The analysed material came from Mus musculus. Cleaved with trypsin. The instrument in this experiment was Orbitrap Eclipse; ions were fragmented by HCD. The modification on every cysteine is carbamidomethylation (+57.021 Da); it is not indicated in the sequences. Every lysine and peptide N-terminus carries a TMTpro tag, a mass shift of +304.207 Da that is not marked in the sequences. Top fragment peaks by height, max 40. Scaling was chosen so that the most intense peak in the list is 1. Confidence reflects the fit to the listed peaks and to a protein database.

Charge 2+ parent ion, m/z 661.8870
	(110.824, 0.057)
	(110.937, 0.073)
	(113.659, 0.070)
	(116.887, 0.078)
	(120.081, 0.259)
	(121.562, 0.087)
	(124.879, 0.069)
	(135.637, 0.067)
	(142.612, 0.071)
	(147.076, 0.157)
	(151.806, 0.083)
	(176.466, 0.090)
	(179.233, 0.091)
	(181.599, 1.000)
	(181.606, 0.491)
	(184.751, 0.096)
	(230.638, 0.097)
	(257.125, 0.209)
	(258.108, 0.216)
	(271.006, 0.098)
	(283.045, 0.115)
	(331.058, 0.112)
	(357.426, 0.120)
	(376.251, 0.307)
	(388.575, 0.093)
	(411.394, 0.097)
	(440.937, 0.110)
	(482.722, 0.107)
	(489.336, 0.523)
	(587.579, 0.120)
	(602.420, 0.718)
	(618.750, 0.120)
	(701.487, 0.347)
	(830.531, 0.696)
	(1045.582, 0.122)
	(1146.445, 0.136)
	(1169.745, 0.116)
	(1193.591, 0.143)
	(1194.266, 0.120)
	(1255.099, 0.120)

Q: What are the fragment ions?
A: immonium F (120.081); y_1 (147.076); y_2-H2O (257.125); y_2-NH3 (258.108); b_1 (376.251); b_2 (489.336); b_3 (602.420); b_4 (701.487); b_5 (830.531)

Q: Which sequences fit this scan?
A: AIIVEFAQQ
Confidence: very strong
Next best: nothing close

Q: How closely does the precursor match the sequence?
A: +2.1 ppm, based on a calculated m/z of 661.8856.